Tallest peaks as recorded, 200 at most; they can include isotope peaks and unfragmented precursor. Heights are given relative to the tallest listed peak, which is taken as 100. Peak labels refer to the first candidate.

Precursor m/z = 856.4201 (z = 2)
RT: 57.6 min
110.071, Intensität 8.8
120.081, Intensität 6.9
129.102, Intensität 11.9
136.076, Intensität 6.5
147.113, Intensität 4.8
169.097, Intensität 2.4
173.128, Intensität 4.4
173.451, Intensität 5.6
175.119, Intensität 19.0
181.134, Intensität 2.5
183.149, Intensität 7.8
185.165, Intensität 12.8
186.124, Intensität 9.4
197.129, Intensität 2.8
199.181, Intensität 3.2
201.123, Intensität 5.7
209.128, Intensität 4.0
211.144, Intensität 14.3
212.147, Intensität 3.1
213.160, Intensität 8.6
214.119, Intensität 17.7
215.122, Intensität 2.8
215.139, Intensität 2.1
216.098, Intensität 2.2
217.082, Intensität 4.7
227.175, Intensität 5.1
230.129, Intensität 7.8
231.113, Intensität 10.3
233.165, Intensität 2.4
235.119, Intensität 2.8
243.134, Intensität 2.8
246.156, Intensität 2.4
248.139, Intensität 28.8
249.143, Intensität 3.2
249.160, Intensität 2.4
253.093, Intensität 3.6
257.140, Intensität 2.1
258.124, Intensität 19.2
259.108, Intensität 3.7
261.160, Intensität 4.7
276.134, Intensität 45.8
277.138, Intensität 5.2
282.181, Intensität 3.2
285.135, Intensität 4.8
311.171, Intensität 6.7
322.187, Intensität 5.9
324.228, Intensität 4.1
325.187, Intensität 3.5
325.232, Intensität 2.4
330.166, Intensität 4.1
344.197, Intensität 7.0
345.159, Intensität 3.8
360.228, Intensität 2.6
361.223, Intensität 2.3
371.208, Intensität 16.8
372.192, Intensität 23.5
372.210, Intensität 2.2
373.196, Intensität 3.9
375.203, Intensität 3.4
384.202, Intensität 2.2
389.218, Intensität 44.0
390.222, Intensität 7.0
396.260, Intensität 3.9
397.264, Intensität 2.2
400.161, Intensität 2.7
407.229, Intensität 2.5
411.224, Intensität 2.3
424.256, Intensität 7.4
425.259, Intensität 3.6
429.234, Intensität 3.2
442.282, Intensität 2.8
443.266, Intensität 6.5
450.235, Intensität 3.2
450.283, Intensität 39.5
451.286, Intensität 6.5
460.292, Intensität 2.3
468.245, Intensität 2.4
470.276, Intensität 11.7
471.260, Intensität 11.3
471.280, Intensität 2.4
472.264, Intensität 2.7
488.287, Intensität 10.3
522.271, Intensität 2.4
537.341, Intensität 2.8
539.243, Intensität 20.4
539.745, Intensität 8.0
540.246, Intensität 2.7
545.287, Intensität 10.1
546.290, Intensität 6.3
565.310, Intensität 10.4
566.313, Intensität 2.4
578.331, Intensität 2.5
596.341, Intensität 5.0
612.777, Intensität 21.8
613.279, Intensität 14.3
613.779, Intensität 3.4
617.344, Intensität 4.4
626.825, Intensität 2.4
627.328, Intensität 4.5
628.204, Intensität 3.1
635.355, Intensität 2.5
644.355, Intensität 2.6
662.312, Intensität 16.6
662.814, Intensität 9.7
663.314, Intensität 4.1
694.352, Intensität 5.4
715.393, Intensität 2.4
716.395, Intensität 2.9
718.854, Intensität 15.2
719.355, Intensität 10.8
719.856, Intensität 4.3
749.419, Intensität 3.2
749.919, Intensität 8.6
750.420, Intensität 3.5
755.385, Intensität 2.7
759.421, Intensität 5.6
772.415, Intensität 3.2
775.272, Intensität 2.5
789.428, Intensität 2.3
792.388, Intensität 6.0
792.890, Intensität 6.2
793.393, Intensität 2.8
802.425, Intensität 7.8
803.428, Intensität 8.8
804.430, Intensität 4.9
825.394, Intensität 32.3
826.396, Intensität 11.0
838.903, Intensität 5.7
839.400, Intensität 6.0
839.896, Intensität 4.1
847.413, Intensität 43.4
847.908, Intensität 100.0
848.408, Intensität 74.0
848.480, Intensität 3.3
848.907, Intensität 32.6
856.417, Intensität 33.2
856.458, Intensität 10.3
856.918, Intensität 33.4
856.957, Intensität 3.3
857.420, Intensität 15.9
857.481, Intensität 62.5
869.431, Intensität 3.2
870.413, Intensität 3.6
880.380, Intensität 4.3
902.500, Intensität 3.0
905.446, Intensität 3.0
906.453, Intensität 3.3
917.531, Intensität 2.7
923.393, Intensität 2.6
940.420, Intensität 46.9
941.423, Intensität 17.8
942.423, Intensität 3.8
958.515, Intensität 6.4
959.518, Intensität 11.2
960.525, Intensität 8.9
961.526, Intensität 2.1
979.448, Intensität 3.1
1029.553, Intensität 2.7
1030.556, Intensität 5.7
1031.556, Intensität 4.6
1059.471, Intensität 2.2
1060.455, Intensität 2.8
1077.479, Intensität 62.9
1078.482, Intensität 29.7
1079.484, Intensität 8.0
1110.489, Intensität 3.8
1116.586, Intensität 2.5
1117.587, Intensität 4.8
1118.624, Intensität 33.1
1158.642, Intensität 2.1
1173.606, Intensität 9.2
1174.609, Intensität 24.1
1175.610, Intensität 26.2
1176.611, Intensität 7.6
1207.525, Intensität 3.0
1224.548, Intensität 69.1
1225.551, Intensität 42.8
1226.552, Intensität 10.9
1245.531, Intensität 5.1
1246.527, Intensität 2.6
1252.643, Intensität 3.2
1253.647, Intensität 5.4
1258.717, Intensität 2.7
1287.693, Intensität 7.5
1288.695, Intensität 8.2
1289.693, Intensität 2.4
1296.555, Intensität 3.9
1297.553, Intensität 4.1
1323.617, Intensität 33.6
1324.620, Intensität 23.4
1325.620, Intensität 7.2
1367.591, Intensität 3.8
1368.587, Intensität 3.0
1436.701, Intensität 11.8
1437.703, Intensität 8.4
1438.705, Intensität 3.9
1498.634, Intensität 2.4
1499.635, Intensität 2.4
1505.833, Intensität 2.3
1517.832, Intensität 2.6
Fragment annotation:
imm H 110.071
imm F 120.081
y1 175.119
IV-CO internal 185.165
IV internal 213.160
FI-CO internal 233.165
a2 248.139
a2 M+1 249.143
HD internal 253.093
FH-CO internal 257.140
b2-H2O 258.124
b2-NH3 259.108
FI internal 261.160
b2 276.134
b2 M+1 277.138
FH internal 285.135
y2 322.187
FIV internal 360.228
a3 361.223
b3-H2O 371.208
b3-NH3 372.192
b3-H2O M+1 372.210
b3-NH3 M+1 373.196
VFH internal 384.202
b3 389.218
b3 M+1 390.222
FHD internal 400.161
y3 450.283
y3 M+1 451.286
a4 460.292
b4-H2O 470.276
b4-NH3 471.260
b4-H2O M+1 471.280
b4-NH3 M+1 472.264
b4 488.287
y8²⁺ 539.243
y8²⁺ M+1 539.745
y8²⁺ M+2 540.246
y4 565.310
y4 M+1 566.313
y9²⁺ 612.777
y9²⁺ M+1 613.279
y9²⁺ M+2 613.779
b5-H2O 617.344
b5 635.355
y10²⁺ 662.312
y10²⁺ M+1 662.814
y10²⁺ M+2 663.314
y5 694.352
y11²⁺ 718.854
y11²⁺ M+1 719.355
y11²⁺ M+2 719.856
b6-NH3 755.385
b6 772.415
y12²⁺ 792.388
y12²⁺ M+1 792.890
y12²⁺ M+2 793.393
y6 825.394
y6 M+1 826.396
prec-H2O²⁺ 847.413
prec-NH3²⁺ 847.908
prec-NH3²⁺ M+1 848.408
prec-NH3²⁺ M+2 848.907
prec²⁺ 856.417
prec²⁺ M+1 856.918
prec²⁺ M+2 857.420
b7-H2O 869.431
b7-NH3 870.413
y7-NH3 923.393
y7 940.420
y7 M+1 941.423
y7 M+2 942.423
y8-H2O 1059.471
y8-NH3 1060.455
y8 1077.479
y8 M+1 1078.482
y8 M+2 1079.484
y9-NH3 1207.525
y9 1224.548
y9 M+1 1225.551
y9 M+2 1226.552
b10-NH3 1245.531
b10-NH3 M+1 1246.527
y10 1323.617
y10 M+1 1324.620
y10 M+2 1325.620
y11 1436.701
y11 M+1 1437.703
y11 M+2 1438.705
What it could be:
* QFIVFHDMEDKFR, probability 99%
Formula: C79H114N20O21S
Monoisotopic mass: 1710.8188 Da
Explained intensity: 67%
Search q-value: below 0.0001
Species: Sulfurospirillum multivorans
Another precursor seems to contribute: VNPLIGSAGVSAVPMAAR/2 at m/z 855.47, with b2 214.119, y2 246.156, b3 311.171, b4 424.256, b5 537.341, y5 545.287, y6 644.355, y7 715.393, y8 802.425, y10 958.515, y11 1029.553, y12 1116.586, y13 1173.606

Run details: Species listed for the study: Sulfurospirillum multivorans and Sulfurospirillum cavolei NBRC 109482. The sample: material: cells; extract: crude extract, short SDS gel cleanup. Proteins were cut into peptides with trypsin. MS2 spectra: HCD, acquired on Orbitrap Fusion.